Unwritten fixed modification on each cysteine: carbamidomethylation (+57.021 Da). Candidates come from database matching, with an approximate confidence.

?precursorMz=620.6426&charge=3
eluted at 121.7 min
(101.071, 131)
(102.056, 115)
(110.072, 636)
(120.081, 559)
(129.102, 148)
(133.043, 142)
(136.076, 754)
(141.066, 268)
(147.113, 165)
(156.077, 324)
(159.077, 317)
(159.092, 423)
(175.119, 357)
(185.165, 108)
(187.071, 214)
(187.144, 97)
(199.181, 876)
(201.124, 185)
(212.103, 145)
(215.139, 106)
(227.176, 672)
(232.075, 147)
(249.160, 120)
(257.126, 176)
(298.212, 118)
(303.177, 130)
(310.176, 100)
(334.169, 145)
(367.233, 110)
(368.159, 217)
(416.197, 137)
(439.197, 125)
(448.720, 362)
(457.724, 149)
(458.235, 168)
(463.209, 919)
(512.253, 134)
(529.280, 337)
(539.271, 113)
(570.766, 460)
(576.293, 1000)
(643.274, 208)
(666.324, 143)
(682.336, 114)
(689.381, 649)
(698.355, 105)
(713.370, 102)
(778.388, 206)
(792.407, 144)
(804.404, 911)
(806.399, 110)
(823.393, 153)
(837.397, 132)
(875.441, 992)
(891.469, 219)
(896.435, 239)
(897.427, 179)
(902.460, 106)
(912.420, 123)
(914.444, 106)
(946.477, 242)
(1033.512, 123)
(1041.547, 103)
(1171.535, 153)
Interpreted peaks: 101.071 is immonium Q | 133.043 is immonium C(cam) | 141.066 is internal SA-H2O | 159.077 is internal SA | 175.119 is y1 | 187.071 is internal AD | 199.181 is a2 | 227.176 is b2 | 232.075 is internal AC | 298.212 is b3 | 303.177 is y2 | 416.197 is internal LACA | 463.209 is y3 | 529.280 is b5 | 576.293 is y4 | 666.324 is y12^2 | 689.381 is y5 | 713.370 is b7 | 804.404 is y6 | 875.441 is y7 | 896.435 is b9-H2O | 914.444 is b9 | 946.477 is y8 | 1033.512 is y9 | 1171.535 is b12
Call: ILACAPSNSAADLLCQR (almost certain, 99%)
Formula: C76H130N24O26S2 | Calculated monoisotopic mass: 1858.9030 Da | Bond coverage: 13 of 16 | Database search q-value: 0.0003 | Protein's organism: Gallus gallus | Precursor neutral mass: 1858.906 Da | Residues the ladder does not order: C4-A5, P6-S7

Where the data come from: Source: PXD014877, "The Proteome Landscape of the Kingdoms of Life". The sample: organism: Gallus gallus; fraction: high-pH fraction 7. enzyme=trypsin. Instrument: Q Exactive; fragmentation: HCD.